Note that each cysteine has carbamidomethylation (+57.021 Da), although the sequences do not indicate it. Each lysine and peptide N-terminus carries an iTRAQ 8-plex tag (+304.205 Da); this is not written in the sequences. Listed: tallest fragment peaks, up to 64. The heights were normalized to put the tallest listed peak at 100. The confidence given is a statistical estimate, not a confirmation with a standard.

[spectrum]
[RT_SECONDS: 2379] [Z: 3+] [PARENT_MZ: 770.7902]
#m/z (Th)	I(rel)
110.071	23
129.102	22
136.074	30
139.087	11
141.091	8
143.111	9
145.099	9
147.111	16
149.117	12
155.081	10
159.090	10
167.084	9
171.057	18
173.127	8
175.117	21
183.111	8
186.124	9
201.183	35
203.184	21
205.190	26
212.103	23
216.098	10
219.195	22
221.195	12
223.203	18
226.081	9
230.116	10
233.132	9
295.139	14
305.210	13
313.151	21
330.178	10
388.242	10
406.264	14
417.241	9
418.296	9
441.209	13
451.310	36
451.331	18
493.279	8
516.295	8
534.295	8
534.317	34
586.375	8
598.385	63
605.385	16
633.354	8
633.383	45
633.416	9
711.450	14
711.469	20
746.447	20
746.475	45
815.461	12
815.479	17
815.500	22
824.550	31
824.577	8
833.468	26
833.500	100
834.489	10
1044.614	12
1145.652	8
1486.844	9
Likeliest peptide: TQVLSPNTQNVLIFK
Confidence: secure
Formula: C91[13C]14H176N26[15N]2O29 | Theoretical neutral mass: 2309.3568 Da | Backbone bonds with an ion: 11 of 14 | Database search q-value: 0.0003 | Protein match: Galactokinase 2 (GALK2, A0ABI7YA10) | Position in protein: 322-336 | Species: Felis catus
Annotation:
295.139 internal PNT-H2O
305.210 intact tag
313.151 internal PNT
406.264 b1+
441.209 internal PNTQ
451.310 y1+
534.317 b2+
598.385 y2+
605.385 a3+
633.383 b3+
711.469 y3+
746.475 b4+
815.500 b5-H2O+
824.550 y4+
833.500 b5+
1044.614 b7+
1145.652 b8+
1486.844 b11+

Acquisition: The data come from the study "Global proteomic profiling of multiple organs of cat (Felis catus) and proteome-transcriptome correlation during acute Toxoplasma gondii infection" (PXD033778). Material from Felis catus was analysed. Peptides were produced with trypsin as the protease. Measurements were performed with TripleTOF 5600 as the instrument.